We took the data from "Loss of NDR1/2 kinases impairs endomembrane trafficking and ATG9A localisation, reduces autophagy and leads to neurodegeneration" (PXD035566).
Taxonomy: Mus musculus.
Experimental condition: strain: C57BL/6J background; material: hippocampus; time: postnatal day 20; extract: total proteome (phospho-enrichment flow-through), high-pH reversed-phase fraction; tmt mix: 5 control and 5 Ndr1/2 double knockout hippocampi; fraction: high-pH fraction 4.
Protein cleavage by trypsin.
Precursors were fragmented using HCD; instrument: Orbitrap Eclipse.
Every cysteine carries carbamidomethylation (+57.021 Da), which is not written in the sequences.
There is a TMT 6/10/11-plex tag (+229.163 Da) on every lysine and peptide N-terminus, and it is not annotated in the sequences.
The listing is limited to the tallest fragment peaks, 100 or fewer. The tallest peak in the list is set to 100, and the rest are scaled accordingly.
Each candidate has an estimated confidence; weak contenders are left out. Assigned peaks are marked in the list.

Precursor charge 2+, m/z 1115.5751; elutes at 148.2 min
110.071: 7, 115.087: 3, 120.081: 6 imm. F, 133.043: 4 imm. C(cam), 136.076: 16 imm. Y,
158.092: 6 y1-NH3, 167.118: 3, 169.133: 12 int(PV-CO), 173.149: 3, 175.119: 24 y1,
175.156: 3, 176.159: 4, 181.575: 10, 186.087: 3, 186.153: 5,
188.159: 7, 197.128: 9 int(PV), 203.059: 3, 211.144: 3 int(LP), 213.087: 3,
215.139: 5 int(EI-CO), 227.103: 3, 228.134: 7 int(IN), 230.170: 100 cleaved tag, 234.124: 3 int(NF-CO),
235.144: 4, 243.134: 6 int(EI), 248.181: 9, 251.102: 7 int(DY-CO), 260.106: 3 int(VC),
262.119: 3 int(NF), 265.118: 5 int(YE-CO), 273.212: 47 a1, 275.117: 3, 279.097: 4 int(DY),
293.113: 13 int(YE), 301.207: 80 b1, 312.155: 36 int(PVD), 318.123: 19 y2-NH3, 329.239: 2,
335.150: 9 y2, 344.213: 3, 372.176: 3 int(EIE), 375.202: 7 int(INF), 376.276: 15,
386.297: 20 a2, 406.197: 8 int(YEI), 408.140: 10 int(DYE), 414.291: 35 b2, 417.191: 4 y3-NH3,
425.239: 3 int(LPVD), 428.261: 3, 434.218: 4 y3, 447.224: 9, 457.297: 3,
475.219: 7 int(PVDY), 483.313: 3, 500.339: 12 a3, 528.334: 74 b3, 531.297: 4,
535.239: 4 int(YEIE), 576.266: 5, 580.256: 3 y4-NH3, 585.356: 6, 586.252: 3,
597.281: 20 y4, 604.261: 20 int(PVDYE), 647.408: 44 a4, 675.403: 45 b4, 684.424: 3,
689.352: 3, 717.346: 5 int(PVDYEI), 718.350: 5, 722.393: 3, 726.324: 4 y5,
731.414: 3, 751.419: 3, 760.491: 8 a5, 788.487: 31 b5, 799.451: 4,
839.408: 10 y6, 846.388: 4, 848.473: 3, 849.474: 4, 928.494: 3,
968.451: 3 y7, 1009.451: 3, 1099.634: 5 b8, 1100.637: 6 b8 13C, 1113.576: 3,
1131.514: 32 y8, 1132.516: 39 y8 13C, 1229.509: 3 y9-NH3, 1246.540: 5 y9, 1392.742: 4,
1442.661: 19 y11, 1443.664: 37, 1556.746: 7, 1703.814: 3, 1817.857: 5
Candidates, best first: {"AINFLPVDYEIEYVCR": "99%"}
Formula: C100[13C]4H157N22[15N]O29S
Calculated mass: 2229.1343 Da
Precursor error: +0.6 ppm
Intensity explained: 80%
Protein: Gamma-aminobutyric acid type B receptor subunit 1 (Gabbr1, Q9WV18)
Residues: 52-67
Protein's organism: Mus musculus
Measured neutral mass: 2229.136 Da
Residues the ladder does not order: P6-V7